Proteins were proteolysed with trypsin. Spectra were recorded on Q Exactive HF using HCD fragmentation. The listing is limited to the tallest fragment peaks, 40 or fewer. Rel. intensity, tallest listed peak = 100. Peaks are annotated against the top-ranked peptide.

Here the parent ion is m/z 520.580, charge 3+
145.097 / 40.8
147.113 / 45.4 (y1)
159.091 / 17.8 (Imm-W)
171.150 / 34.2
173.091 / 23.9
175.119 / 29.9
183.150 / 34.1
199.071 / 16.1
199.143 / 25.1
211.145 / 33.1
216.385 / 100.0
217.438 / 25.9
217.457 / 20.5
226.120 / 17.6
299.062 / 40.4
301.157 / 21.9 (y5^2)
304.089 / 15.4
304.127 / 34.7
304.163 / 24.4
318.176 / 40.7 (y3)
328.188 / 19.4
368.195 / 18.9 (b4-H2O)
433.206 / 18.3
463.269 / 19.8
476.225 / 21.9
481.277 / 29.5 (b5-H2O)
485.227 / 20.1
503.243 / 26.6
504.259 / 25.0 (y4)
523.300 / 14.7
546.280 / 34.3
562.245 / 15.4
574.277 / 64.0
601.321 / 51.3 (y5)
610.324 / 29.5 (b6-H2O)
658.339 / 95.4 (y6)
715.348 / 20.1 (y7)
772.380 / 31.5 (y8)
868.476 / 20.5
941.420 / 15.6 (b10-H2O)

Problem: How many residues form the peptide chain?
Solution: 15 residues long.

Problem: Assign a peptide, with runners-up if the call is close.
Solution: EGAKLEC(+57.02)GGGPWGNK
Match confidence: confident, 99%
Could also be: none found